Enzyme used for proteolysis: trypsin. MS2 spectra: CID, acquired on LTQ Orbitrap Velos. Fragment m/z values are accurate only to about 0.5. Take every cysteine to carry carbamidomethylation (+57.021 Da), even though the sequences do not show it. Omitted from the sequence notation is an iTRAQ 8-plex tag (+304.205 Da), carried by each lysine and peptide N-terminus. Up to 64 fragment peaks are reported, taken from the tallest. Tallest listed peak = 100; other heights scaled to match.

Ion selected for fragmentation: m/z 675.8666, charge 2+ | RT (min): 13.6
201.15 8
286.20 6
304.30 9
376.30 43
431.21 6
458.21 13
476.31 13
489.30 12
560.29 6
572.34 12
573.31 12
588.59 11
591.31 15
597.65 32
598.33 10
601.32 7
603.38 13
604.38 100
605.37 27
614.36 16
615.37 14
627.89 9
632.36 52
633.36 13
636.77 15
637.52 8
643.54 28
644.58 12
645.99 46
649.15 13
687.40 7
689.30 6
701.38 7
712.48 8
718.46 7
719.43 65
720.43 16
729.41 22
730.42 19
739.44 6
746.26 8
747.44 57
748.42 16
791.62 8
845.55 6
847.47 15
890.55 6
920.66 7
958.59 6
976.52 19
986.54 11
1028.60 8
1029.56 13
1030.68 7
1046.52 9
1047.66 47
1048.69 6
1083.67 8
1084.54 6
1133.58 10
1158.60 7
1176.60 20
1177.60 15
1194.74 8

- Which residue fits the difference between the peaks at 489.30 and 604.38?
  A residue mass of 115.03, that of aspartate (D), matches the observed gap of 115.08.

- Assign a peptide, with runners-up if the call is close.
  ALDDTARER
Certainty: very high
Close rivals: nothing close

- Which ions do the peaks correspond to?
  286.20 (y2-18) | 304.30 (y2) | 376.30 (b1) | 489.30 (b2) | 604.38 (b3) | 605.37 (b3 iso1) | 614.36 (y5-18) | 632.36 (y5) | 633.36 (y5 iso1) | 701.38 (b4-18) | 719.43 (b4) | 720.43 (b4 iso1) | 729.41 (y6-18) | 747.44 (y6) | 748.42 (y6 iso1) | 845.55 (y7-17) | 958.59 (y8-17) | 1029.56 (b7-18) | 1047.66 (b7) | 1048.69 (b7 iso1) | 1158.60 (b8-18) | 1176.60 (b8) | 1177.60 (b8 iso1)

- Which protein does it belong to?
  Lamin-B1 (Lmnb1, P70615, Rattus norvegicus), residues 92 to 100 (not unique: other genes encoding it, 1).

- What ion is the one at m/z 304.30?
  Ion y2 is the peak at m/z 304.30: the last 2 residues (ER), charge 1+.

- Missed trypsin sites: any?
  1; cleavage was missed after R7.